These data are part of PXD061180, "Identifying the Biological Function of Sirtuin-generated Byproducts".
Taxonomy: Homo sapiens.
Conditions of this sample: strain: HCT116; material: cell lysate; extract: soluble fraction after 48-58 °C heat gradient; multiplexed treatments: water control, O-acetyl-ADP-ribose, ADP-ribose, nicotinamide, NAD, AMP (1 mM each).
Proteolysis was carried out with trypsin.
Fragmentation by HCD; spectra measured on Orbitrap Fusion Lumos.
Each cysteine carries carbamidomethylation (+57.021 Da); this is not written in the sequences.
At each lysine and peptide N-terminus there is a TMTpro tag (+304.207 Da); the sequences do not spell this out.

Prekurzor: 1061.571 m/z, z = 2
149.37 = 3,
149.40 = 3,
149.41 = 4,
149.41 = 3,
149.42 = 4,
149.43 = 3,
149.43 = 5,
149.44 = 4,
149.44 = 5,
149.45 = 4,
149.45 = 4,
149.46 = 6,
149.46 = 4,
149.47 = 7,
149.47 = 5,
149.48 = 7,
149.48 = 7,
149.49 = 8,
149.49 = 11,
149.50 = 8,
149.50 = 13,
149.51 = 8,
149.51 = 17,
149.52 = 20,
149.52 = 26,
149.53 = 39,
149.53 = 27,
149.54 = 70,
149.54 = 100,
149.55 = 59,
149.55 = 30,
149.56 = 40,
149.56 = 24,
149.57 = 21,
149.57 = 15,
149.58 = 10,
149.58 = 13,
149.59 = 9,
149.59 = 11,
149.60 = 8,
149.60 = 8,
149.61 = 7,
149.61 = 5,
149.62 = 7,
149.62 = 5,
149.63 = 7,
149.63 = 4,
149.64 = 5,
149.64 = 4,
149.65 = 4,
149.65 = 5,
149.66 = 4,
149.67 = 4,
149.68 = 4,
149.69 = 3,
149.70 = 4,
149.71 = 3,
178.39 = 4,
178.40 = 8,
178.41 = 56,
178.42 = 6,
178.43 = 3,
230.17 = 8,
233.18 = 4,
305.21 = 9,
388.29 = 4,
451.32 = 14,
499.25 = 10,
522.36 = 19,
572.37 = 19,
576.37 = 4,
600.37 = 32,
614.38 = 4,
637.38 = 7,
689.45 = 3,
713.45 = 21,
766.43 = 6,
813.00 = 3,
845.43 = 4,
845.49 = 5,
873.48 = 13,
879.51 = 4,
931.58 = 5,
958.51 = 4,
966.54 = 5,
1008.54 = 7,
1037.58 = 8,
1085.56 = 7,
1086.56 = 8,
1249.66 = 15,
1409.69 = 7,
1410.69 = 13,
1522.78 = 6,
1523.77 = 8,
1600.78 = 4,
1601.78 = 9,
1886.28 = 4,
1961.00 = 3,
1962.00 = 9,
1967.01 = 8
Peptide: D(-18.01)VVICPDASLEDAK (prob. 0.85)
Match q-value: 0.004; Protein's organism: Homo sapiens; Neutral mass: 2121.127 Da; Residues whose order the peaks leave open: D1-V3, P6-D7
Annotated peaks:
305.21,whole tag
451.32,y1
522.36,y2
572.37,a3
600.37,b3
637.38,y3
713.45,b4
766.43,y4
845.49,a5
873.48,b5
879.51,y5
966.54,y6
1037.58,y7
1085.56,b7
1086.56,b7 isotope
1249.66,y9
1409.69,y10
1522.78,y11
1523.77,y11 isotope
1600.78,b12